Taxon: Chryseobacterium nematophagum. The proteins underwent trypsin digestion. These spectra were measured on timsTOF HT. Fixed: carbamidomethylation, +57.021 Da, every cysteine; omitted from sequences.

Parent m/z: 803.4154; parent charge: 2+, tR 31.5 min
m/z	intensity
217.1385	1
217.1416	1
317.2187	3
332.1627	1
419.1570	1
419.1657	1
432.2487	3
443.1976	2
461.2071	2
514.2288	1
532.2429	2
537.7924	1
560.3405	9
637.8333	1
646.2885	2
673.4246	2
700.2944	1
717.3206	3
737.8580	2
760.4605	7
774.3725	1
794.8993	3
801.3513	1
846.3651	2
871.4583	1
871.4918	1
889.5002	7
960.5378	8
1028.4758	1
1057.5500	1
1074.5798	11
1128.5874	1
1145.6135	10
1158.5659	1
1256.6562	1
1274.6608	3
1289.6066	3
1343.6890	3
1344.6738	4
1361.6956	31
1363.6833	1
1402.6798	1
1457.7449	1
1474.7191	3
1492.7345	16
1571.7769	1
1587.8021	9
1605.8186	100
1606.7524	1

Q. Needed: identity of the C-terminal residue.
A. Lysine, K.

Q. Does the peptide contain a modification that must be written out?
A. No modifications to list.

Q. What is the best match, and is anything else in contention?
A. IMSEANAESIKDLGK (99%)

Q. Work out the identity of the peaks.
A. precursor 1605.8186 | y13 1361.6956 | y14 1492.7345 | y10 1074.5798 | y11 1145.6135 | y5 560.3405 | y9 960.5378 | y8 889.5002 | y7 760.4605 | y13-17 1344.6738 | y14-18 1474.7191 | y12 1274.6608 | y4 432.2487 | y3 317.2187 | precursor-17^2 794.8993 | b12 1289.6066 | y13-18 1343.6890 | b7 717.3206 | y6 673.4246 | b4 461.2071 | b8 846.3651 | b4-18 443.1976 | b6 646.2885 | y14-18^2 737.8580 | b5 532.2429 | b7-17 700.2944 | y12^2 637.8333 | internal MSEA 419.1570 | y12-18 1256.6562 | b10-18 1028.4758 | b3 332.1627 | y10-17 1057.5500 | b5-18 514.2288 | y8-18 871.4918 | y11-17 1128.5874 | b13 1402.6798 | y10^2 537.7924 | a2 217.1385

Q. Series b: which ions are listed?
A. b3, b4, b5, b6, b7, b8, b12 and b13.

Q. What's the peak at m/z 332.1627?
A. What appears at m/z 332.1627 is b3, namely the first 3 residues (IMS), charge 1+.

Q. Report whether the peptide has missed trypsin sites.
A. Uncut after K11; total 1.

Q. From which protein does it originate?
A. GatB/YqeY domain-containing protein (D1631_03710, A0A3M7TCB7), residues 107 to 121; number of other genes with the same peptide: 1.